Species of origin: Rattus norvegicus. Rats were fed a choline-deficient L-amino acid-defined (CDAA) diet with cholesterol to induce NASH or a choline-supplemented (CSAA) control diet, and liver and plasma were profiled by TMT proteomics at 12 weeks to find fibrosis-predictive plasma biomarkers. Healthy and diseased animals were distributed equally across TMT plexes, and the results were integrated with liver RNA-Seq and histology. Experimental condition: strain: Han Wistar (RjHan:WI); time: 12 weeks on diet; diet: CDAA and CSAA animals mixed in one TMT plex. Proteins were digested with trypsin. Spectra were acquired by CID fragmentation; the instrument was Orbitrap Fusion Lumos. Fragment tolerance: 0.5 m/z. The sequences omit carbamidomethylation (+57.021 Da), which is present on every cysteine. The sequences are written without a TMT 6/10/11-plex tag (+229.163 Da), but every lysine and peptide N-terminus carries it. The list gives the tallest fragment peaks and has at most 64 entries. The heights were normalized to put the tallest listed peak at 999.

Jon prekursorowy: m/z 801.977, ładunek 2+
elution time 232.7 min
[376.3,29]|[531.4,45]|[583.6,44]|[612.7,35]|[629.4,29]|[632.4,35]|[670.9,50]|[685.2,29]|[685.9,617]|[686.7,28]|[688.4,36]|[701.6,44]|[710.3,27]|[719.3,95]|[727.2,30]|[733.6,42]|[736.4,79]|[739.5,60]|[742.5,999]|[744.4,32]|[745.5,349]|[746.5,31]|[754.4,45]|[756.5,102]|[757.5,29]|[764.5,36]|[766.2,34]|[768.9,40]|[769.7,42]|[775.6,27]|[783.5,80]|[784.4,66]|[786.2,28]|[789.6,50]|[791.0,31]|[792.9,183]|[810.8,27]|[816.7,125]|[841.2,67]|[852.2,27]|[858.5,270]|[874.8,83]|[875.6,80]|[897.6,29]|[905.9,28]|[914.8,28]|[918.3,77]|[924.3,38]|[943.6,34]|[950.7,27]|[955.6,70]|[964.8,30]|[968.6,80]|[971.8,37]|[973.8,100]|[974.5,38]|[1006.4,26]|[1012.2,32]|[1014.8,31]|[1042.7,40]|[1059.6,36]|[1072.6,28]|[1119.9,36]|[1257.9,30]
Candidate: STLTLPLSSQLIT, 99%
Modifications: only the fixed ones; Matched intensity: 22%; Backbone bonds with an ion: 6 of 12; Observed mass: 1601.939 Da
Identified fragments: 531.4 is b3 | 632.4 is b4 | 744.4 is y7-NH3 | 745.5 is b5 | 746.5 is b5 13C | 792.9 is precursor-H2O^2 | 858.5 is y8 | 955.6 is b7 | 1042.7 is b8 | 1072.6 is y10 | 1257.9 is b10